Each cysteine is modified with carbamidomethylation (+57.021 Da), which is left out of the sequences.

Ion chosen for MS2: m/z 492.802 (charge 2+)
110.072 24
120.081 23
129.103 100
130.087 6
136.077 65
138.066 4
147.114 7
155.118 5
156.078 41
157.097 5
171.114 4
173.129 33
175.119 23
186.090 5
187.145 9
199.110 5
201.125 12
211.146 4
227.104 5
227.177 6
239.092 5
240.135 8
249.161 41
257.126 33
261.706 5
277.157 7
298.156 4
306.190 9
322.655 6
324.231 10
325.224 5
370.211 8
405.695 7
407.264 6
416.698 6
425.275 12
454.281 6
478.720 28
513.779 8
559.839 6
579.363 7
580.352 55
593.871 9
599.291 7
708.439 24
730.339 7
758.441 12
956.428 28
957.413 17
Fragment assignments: 110.072: imm H | 136.077: imm Y | 138.066: y1-H2O | 156.078: y1 | 249.161: a2 | 257.126: y2 | 277.157: b2 | 324.231: PLL internal | 370.211: y3 | 580.352: y5 | 708.439: y6
Likeliest peptide: YLKPLLTH (leaning, 80%) or YLKPILTH (doubtful, 15%)
The sequence fits with Ile and with Leu.
Observed mass: 983.589 Da

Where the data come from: Species of origin: Homo sapiens. Method used for fragmentation: HCD.